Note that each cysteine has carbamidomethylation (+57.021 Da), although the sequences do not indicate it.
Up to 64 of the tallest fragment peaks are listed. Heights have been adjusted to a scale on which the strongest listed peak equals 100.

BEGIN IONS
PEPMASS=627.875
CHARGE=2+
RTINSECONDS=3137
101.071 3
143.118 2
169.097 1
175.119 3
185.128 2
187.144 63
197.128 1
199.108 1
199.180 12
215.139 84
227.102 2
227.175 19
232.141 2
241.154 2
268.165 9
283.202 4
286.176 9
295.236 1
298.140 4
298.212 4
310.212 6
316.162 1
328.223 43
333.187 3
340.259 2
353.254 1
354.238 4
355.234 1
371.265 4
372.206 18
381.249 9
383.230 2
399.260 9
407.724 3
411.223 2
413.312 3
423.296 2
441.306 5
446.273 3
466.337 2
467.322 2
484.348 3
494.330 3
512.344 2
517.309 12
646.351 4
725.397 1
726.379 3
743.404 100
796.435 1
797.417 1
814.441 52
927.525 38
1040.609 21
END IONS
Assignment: TLLLAPEALTGR (high, 99%)
PTMs: none
Calculated monoisotopic mass: 1253.7343 Da
Matched intensity: 92%
Protein: DNA-directed RNA polymerase subunit beta (rpoB, B8GZW7)
Location: 292-303
Species: Caulobacter vibrioides
Precursor neutral mass: 1253.735 Da
Matched peaks: 169.097 = AP internal, 175.119 = y1, 185.128 = LA internal, 187.144 = a2, 197.128 = b2-H2O, 199.108 = PE-CO internal, 199.180 = LL-CO internal, 215.139 = b2, 227.102 = PE internal, 227.175 = LL internal, 232.141 = y2, 268.165 = ALT-H2O internal, 286.176 = ALT internal, 298.140 = APE internal, 298.212 = LLA internal, 310.212 = b3-H2O, 316.162 = y3-NH3, 328.223 = b3, 333.187 = y3, 340.259 = LLL internal, 372.206 = y7^2, 407.724 = y8^2, 411.223 = LAPE internal, 413.312 = a4, 423.296 = b4-H2O, 441.306 = b4, 446.273 = y4, 484.348 = a5, 494.330 = b5-H2O, 512.344 = b5, 517.309 = y5, 646.351 = y6, 725.397 = y7-H2O, 726.379 = y7-NH3, 743.404 = y7, 796.435 = y8-H2O, 797.417 = y8-NH3, 814.441 = y8, 927.525 = y9, 1040.609 = y10

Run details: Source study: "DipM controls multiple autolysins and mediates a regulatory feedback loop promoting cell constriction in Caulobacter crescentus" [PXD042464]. In terms of species, the sample is from Caulobacter vibrioides. The sample: strain: NA1000 derivative; material: cells; extract: anti-FLAG co-immunoprecipitation after formaldehyde crosslinking. Peptides were generated by digestion with trypsin. Acquisition details: instrument Q Exactive Plus, fragmentation HCD.